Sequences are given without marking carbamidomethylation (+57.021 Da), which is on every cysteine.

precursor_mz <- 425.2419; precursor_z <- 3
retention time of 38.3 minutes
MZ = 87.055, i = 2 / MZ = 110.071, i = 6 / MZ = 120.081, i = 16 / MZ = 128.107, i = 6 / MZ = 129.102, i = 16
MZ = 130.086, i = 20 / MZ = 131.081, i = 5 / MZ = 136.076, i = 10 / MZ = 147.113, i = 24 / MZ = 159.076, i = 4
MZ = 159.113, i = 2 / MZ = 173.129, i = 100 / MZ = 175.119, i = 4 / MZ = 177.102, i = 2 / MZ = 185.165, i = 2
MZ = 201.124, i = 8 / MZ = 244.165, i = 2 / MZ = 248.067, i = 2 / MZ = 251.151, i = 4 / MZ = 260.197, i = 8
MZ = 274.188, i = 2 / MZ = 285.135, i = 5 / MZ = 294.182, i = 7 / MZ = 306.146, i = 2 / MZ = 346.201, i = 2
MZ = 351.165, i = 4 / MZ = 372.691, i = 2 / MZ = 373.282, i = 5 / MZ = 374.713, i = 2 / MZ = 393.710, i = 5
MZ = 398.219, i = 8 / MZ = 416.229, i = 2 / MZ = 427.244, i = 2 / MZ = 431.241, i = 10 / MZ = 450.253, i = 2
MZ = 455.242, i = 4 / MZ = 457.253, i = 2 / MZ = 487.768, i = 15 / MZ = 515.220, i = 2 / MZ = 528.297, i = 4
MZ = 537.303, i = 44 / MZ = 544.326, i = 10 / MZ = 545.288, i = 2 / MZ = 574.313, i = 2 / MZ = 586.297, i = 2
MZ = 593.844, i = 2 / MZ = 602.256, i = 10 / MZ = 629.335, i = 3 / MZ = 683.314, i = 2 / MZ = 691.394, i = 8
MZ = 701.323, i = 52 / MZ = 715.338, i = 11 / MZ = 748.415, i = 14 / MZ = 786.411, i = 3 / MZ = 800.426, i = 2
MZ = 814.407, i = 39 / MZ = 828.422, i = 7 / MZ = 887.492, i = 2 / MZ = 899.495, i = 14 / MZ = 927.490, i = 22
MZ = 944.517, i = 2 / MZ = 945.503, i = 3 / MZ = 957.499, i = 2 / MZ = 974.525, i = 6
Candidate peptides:
1. SIVSNRQ(deam)DLLK | weak
2. SIVSN(deam)RQDLLK | weak
Taxon: Pisum sativum; Measured neutral mass: 1272.704 Da
Explained peaks (top candidate):
MZ = 87.055, i = 2, ion = immonium N / MZ = 110.071, i = 6, ion = unassigned / MZ = 120.081, i = 16, ion = unassigned / MZ = 128.107, i = 6, ion = unassigned / MZ = 129.102, i = 16, ion = y1-H2O
MZ = 130.086, i = 20, ion = y1-NH3 / MZ = 131.081, i = 5, ion = unassigned / MZ = 136.076, i = 10, ion = unassigned / MZ = 147.113, i = 24, ion = y1 / MZ = 159.076, i = 4, ion = unassigned
MZ = 159.113, i = 2, ion = unassigned / MZ = 173.129, i = 100, ion = a2 / MZ = 175.119, i = 4, ion = unassigned / MZ = 177.102, i = 2, ion = unassigned / MZ = 185.165, i = 2, ion = unassigned
MZ = 201.124, i = 8, ion = b2 / MZ = 244.165, i = 2, ion = unassigned / MZ = 248.067, i = 2, ion = unassigned / MZ = 251.151, i = 4, ion = unassigned / MZ = 260.197, i = 8, ion = y2
MZ = 274.188, i = 2, ion = unassigned / MZ = 285.135, i = 5, ion = unassigned / MZ = 294.182, i = 7, ion = unassigned / MZ = 306.146, i = 2, ion = unassigned / MZ = 346.201, i = 2, ion = unassigned
MZ = 351.165, i = 4, ion = unassigned / MZ = 372.691, i = 2, ion = unassigned / MZ = 373.282, i = 5, ion = y3 / MZ = 374.713, i = 2, ion = unassigned / MZ = 393.710, i = 5, ion = b7^2
MZ = 398.219, i = 8, ion = unassigned / MZ = 416.229, i = 2, ion = unassigned / MZ = 427.244, i = 2, ion = unassigned / MZ = 431.241, i = 10, ion = unassigned / MZ = 450.253, i = 2, ion = unassigned
MZ = 455.242, i = 4, ion = unassigned / MZ = 457.253, i = 2, ion = int VSNR / MZ = 487.768, i = 15, ion = y8^2 / MZ = 515.220, i = 2, ion = int NRQ(deam)D / MZ = 528.297, i = 4, ion = y9-H2O^2
MZ = 537.303, i = 44, ion = y9^2 / MZ = 544.326, i = 10, ion = unassigned / MZ = 545.288, i = 2, ion = unassigned / MZ = 574.313, i = 2, ion = unassigned / MZ = 586.297, i = 2, ion = unassigned
MZ = 593.844, i = 2, ion = y10^2 / MZ = 602.256, i = 10, ion = unassigned / MZ = 629.335, i = 3, ion = unassigned / MZ = 683.314, i = 2, ion = unassigned / MZ = 691.394, i = 8, ion = unassigned
MZ = 701.323, i = 52, ion = unassigned / MZ = 715.338, i = 11, ion = unassigned / MZ = 748.415, i = 14, ion = unassigned / MZ = 786.411, i = 3, ion = b7 / MZ = 800.426, i = 2, ion = unassigned
MZ = 814.407, i = 39, ion = unassigned / MZ = 828.422, i = 7, ion = unassigned / MZ = 887.492, i = 2, ion = y7 / MZ = 899.495, i = 14, ion = unassigned / MZ = 927.490, i = 22, ion = unassigned
MZ = 944.517, i = 2, ion = unassigned / MZ = 945.503, i = 3, ion = unassigned / MZ = 957.499, i = 2, ion = y8-NH3 / MZ = 974.525, i = 6, ion = y8

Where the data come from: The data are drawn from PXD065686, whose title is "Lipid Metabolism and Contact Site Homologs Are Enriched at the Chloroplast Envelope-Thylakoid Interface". Sample from Lathyrus oleraceus. Proteins were subjected to digestion with trypsin. The spectra were recorded on Orbitrap Eclipse.